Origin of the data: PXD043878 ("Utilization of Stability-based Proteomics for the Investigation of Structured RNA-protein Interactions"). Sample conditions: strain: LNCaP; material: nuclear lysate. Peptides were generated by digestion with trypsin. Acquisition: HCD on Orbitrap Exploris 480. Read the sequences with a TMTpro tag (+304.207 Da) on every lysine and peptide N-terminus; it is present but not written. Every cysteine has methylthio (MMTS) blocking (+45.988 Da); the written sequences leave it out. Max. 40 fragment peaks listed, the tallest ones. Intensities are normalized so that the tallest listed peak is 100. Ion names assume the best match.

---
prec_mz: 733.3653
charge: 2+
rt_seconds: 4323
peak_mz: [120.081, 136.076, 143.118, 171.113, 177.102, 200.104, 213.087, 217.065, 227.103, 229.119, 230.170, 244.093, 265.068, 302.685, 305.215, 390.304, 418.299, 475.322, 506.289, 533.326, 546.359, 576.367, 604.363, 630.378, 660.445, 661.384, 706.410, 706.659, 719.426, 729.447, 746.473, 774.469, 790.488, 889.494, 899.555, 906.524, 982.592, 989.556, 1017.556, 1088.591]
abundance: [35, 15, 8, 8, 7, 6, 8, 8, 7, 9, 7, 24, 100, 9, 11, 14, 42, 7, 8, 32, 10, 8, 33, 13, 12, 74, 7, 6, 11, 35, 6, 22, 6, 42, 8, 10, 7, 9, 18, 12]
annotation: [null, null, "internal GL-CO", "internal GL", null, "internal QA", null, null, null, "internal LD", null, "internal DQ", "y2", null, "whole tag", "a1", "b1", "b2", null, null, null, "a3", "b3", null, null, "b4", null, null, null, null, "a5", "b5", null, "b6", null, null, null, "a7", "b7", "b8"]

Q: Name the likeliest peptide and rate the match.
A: IGEGLDQALPC
ID confidence: 99%

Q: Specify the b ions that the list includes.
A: b1, b2, b3, b4, b5, b6, b7 and b8.

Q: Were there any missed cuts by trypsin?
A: None present.

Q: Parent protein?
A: U2 small nuclear ribonucleoprotein A' (SNRPA1, P09661), residues 79 to 89.